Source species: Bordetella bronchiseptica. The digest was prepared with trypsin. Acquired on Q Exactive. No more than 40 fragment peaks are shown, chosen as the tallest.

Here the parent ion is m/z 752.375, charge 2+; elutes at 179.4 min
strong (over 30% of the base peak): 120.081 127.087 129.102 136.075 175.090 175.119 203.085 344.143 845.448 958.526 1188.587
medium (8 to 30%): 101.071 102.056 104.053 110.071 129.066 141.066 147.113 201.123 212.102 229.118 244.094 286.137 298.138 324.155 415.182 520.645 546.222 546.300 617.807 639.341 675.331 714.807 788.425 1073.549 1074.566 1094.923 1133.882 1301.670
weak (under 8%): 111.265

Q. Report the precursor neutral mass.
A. Subtract 1.00728 from the m/z and multiply the result by 2: 1502.735 Da.

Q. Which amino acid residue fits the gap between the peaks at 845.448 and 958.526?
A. The spacing of 113.078 matches leucine or isoleucine (L/I), whose residue mass is 113.084.

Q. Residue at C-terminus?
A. Arginine (R).

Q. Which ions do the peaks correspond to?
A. y1 +R (175.119); y5 (546.300); y7 +LE (788.425); y8 +G (845.448); y9 +L (958.526); y10 +D (1073.549); y11 +D (1188.587); y12 +L (1301.670); b2 +AM (203.085); b5 +LDD (546.222); a2 (175.090); int LD-CO (201.123); int LD (229.118); int EN (244.094); int LDD (344.143); imm(E) (102.056); imm(M) (104.053)

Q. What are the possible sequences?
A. AMLDDLGLENTGVR (near certain)

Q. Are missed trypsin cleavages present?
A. Zero missed sites.

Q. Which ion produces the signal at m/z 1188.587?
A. Ion y11 is the peak at m/z 1188.587: the last 11 residues (DDLGLENTGVR), charge 1+.

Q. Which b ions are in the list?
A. b2 and b5.